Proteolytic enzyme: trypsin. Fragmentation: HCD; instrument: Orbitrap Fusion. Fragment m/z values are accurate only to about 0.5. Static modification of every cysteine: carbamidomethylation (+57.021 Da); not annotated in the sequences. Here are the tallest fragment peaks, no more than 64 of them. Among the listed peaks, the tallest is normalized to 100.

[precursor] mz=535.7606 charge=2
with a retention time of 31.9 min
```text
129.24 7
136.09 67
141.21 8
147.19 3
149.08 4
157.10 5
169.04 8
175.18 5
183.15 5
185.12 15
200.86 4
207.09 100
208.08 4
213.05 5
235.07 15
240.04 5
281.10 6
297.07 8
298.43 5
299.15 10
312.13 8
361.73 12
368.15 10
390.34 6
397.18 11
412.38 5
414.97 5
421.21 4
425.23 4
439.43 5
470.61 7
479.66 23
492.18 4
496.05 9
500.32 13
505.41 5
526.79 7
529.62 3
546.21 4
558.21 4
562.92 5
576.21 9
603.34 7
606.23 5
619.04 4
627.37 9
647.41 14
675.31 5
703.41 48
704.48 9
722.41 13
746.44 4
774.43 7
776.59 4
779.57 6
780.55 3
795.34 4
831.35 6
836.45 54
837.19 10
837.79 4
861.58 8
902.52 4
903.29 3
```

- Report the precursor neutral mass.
  Using (m/z − 1.00728) × 2, the mass is 1069.507 Da.

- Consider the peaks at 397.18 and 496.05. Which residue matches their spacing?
  The residue matching the gap of 98.87 is valine (V), residue mass 99.07.

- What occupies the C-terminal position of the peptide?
  The residue is lysine (K).

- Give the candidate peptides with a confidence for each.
  1) AYGGPEVSYK - 0.99

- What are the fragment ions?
  136.09 [imm Y], 147.19 [y1], 207.09 [a2], 235.07 [b2], 361.73 [y6(2+)], 397.18 [y3], 496.05 [y4], 500.32 [y9(2+)], 722.41 [y6], 836.45 [y8]